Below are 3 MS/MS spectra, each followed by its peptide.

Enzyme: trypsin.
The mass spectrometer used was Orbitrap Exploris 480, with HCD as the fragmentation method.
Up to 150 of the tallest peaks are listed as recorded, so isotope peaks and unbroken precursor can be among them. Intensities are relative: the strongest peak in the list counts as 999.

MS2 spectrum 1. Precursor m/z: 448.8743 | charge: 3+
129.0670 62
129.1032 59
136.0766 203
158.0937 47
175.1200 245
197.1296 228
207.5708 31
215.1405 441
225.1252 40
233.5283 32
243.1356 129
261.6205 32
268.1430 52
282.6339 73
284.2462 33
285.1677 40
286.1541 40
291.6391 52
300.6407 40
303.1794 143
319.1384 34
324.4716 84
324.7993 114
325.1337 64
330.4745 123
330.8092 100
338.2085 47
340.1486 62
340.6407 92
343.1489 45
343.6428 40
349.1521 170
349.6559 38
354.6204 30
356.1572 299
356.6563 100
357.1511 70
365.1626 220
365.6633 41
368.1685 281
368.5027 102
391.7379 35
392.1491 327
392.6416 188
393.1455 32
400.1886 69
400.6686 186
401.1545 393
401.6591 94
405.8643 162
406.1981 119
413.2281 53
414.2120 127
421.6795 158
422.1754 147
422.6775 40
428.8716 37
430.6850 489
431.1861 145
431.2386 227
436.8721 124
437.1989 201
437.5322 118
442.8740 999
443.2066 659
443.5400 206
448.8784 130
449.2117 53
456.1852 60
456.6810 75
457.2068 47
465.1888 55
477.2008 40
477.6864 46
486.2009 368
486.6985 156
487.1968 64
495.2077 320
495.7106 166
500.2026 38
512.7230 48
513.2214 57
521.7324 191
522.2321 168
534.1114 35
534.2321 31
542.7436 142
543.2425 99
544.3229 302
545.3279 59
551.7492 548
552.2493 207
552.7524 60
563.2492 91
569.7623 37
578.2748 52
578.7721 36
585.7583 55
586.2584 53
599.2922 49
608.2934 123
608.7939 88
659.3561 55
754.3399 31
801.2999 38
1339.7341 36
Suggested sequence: ELLEYDLQQR with a calcium ion in place of two protons (+37.947 Da) (unlocalised)
Estimated probability: 0.90
Peaks accounted for:
- 136.08: Imm-Y
- 158.09: y1-NH3
- 175.12: y1
- 215.14: a2
- 225.13: b2-H2O
- 243.14: b2
- 285.17: y2-H2O
- 286.15: y2-NH3
- 303.18: y2
- 330.47: y7+++
- 330.81: y7+++ M+1
- 338.21: b3-H2O
- 340.15: y5-H2O++
- 340.64: y5-NH3++
- 349.15: y5++
- 349.66: y5++ M+1
- 368.17: y8+++
- 368.50: y8+++ M+1
- 405.86: y9+++
- 406.20: internal LEY
- 413.23: y3-H2O
- 414.21: y3-NH3
- 421.68: y6-H2O++
- 422.18: y6-NH3++
- 422.68: y6-NH3++ M+1
- 430.69: y6++
- 431.19: y6++ M+1
- 431.24: y3
- 442.87: precursor-H2O+++
- 443.21: precursor-H2O+++ M+1
- 443.54: precursor-H2O+++ M+2
- 448.88: precursor+++
- 449.21: precursor+++ M+1
- 486.20: y7-H2O++
- 486.70: y7-H2O++ M+1
- 487.20: y7-H2O++ M+2
- 495.21: y7++
- 495.71: y7++ M+1
- 542.74: y8-H2O++
- 543.24: y8-H2O++ M+1
- 544.32: y4
- 545.33: y4 M+1
- 551.75: y8++
- 552.25: y8++ M+1
- 552.75: y8++ M+2
- 599.29: y9-H2O++
- 608.29: y9++
- 608.79: y9++ M+1
- 801.30: b6

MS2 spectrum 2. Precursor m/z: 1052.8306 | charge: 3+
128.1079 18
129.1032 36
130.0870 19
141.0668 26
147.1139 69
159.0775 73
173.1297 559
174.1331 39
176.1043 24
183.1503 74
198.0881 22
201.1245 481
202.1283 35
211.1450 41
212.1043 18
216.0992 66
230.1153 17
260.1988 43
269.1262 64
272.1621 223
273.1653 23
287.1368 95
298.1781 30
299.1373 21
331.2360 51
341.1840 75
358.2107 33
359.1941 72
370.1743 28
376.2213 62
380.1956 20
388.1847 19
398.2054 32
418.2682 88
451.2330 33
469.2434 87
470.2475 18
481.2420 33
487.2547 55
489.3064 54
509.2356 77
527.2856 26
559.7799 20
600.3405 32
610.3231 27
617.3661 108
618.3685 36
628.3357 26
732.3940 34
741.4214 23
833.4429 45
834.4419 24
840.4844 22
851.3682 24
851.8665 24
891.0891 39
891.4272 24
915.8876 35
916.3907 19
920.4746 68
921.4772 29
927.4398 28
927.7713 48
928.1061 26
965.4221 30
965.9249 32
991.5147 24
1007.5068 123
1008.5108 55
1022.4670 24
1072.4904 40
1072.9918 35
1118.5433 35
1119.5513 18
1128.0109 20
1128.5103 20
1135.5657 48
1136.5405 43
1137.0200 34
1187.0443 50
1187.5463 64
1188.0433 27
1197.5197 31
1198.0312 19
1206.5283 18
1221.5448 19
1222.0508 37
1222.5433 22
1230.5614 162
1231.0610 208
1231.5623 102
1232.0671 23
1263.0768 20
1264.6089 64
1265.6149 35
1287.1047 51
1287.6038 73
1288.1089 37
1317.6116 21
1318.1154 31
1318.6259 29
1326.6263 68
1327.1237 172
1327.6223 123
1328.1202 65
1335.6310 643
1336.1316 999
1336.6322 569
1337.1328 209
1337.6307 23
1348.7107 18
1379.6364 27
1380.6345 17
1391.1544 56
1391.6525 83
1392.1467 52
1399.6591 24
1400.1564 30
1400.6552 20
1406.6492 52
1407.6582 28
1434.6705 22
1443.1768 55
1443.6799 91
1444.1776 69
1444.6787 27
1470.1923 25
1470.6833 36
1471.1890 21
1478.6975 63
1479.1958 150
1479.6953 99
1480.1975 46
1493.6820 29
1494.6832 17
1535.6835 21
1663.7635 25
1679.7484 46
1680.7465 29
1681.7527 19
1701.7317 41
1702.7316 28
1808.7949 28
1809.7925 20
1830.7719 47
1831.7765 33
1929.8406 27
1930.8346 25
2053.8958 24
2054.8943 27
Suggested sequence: TVASQPISTQTLVEGENDEQSSTDQASAIK with a sodium ion in place of a proton (+21.982 Da); the site is not settled
Estimated probability: 0.90
Peaks accounted for:
- 129.10: y1-H2O
- 130.09: y1-NH3
- 141.07: internal AS-H2O
- 147.11: y1
- 159.08: internal AS
- 173.13: a2
- 174.13: a2 M+1
- 183.15: internal PI-CO
- 198.09: internal SQ-H2O
- 201.12: b2
- 202.13: b2 M+1
- 211.15: internal PI
- 212.10: internal TQ-H2O
- 216.10: internal SQ
- 230.12: internal TQ
- 260.20: y2
- 269.13: internal ASQ-H2O
- 272.16: b3
- 273.17: b3 M+1
- 287.14: internal ASQ
- 298.18: internal PIS
- 331.24: y3
- 341.18: b4-H2O
- 359.19: b4
- 418.27: y4
- 469.24: b5-H2O
- 470.25: b5-H2O M+1
- 487.25: b5
- 489.31: y5
- 527.29: internal PISTQ
- 600.34: y6-NH3
- 617.37: y6
- 618.37: y6 M+1
- 628.34: internal PISTQT
- 732.39: y7
- 833.44: y8
- 834.44: y8 M+1
- 915.89: y17++
- 916.39: y17++ M+1
- 920.47: y9
- 921.48: y9 M+1
- 965.42: y18++
- 965.92: y18++ M+1
- 1007.51: y10
- 1008.51: y10 M+1
- 1072.49: y20++
- 1072.99: y20++ M+1
- 1118.54: y11-NH3
- 1119.55: y11-NH3 M+1
- 1135.57: y11
- 1187.04: y22++
- 1187.55: y22++ M+1
- 1188.04: y22++ M+2
- 1221.54: y23-H2O++
- 1222.05: y23-NH3++
- 1222.54: y23-NH3++ M+1
- 1230.56: y23++
- 1231.06: y23++ M+1
- 1231.56: y23++ M+2
- 1232.07: y23++ M+3
- 1264.61: y12
- 1265.61: y12 M+1
- 1287.10: y24++
- 1287.60: y24++ M+1
- 1288.11: y24++ M+2
- 1326.63: y25-H2O++
- 1327.12: y25-NH3++
- 1327.62: y25-NH3++ M+1
- 1328.12: y25-NH3++ M+2
- 1335.63: y25++
- 1336.13: y25++ M+1
- 1336.63: y25++ M+2
- 1337.13: y25++ M+3
- 1379.64: y13
- 1380.63: y13 M+1
- 1391.15: y26-NH3++
- 1391.65: y26-NH3++ M+1
- 1392.15: y26-NH3++ M+2
- 1399.66: y26++
- 1400.16: y26++ M+1
- 1400.66: y26++ M+2
- 1434.67: y27-NH3++
- 1443.18: y27++
- 1443.68: y27++ M+1
- 1444.18: y27++ M+2
- 1444.68: y27++ M+3
- 1470.19: y28-NH3++
- 1470.68: y28-NH3++ M+1
- 1471.19: y28-NH3++ M+2
- 1478.70: y28++
- 1479.20: y28++ M+1
- 1479.70: y28++ M+2
- 1480.20: y28++ M+3
- 1493.68: y14
- 1494.68: y14 M+1
- 1679.75: y16
- 1680.75: y16 M+1
- 1681.75: y16 M+2
- 1830.77: y17
- 1831.78: y17 M+1
- 1929.84: y18
- 1930.83: y18 M+1

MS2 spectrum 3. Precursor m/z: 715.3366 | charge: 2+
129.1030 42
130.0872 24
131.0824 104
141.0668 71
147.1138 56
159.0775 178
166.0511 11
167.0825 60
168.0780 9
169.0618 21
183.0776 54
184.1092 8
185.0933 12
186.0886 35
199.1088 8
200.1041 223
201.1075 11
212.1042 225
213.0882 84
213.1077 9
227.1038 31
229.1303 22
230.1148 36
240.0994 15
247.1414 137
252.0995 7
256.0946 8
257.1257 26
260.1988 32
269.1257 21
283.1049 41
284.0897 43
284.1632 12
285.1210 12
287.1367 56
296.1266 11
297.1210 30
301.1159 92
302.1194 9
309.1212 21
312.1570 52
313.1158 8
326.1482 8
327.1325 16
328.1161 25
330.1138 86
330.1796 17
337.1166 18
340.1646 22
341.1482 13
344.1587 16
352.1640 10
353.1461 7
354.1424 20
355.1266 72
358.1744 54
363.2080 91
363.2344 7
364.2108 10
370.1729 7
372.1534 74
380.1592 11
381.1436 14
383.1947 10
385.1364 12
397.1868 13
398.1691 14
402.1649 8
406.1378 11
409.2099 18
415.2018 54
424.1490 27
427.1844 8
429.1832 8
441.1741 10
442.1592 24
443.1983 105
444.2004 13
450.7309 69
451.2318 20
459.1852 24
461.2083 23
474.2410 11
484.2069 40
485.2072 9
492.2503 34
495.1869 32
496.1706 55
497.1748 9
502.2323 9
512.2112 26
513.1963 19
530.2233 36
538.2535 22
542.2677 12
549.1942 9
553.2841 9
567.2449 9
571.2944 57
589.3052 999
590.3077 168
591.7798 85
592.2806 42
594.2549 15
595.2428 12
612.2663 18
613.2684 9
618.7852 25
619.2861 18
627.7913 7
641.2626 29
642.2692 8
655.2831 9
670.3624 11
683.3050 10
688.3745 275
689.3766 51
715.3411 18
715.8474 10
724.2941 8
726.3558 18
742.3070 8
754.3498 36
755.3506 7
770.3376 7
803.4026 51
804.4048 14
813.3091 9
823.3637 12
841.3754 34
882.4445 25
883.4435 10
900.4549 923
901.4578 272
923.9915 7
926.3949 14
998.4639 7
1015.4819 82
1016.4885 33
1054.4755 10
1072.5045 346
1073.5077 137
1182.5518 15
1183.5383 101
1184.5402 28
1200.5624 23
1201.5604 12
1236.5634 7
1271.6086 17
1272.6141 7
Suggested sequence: ASAQGDPDVPECLK
Estimated probability: 0.99
Mods: none; Calculated monoisotopic mass: 1428.6555 Da
Peaks accounted for:
- 129.10: y1-H2O
- 130.09: y1-NH3
- 131.08: a2
- 141.07: b2-H2O
- 147.11: y1
- 159.08: b2
- 185.09: internal DP-CO
- 186.09: internal QG
- 199.11: internal PE-CO
- 200.10: internal AQ
- 201.11: internal AQ M+1
- 212.10: b3-H2O
- 213.09: internal DP
- 213.11: b3-H2O M+1
- 227.10: internal PE
- 230.11: b3
- 257.13: internal AQG
- 260.20: y2
- 269.13: internal SAQ-H2O
- 287.14: internal SAQ
- 301.12: internal QGD
- 302.12: internal QGD M+1
- 312.16: internal PDV
- 328.12: internal DPD
- 330.11: internal PEC
- 330.18: a4
- 340.16: b4-H2O
- 341.15: b4-NH3
- 344.16: internal SAQG
- 358.17: b4
- 363.21: y3
- 364.21: y3 M+1
- 372.15: internal AQGD
- 385.14: internal GDPD
- 397.19: b5-H2O
- 398.17: b5-NH3
- 409.21: internal PDVP
- 427.18: internal DPDV
- 429.18: internal VPEC
- 443.20: internal PECL
- 444.20: internal PECL M+1
- 450.73: y8++
- 451.23: y8++ M+1
- 474.24: y4-H2O
- 492.25: y4
- 502.23: a6
- 512.21: b6-H2O
- 513.20: b6-NH3
- 530.22: b6
- 538.25: internal PDVPE
- 571.29: y5-H2O
- 589.31: y5
- 590.31: y5 M+1
- 591.78: y11-H2O++
- 592.28: y11-H2O++ M+1
- 627.79: y12-NH3++
- 641.26: internal PDVPEC
- 642.27: internal PDVPEC M+1
- 670.36: y6-H2O
- 688.37: y6
- 689.38: y6 M+1
- 715.34: precursor++
- 715.85: precursor++ M+1
- 724.29: b8-H2O
- 742.31: b8
- 803.40: y7
- 804.40: y7 M+1
- 823.36: b9-H2O
- 841.38: b9
- 882.44: y8-H2O
- 883.44: y8-H2O M+1
- 900.45: y8
- 901.46: y8 M+1
- 998.46: y9-NH3
- 1015.48: y9
- 1016.49: y9 M+1
- 1072.50: y10
- 1073.51: y10 M+1
- 1182.55: y11-H2O
- 1183.54: y11-NH3
- 1184.54: y11-NH3 M+1
- 1200.56: y11
- 1201.56: y11 M+1
- 1271.61: y12
- 1272.61: y12 M+1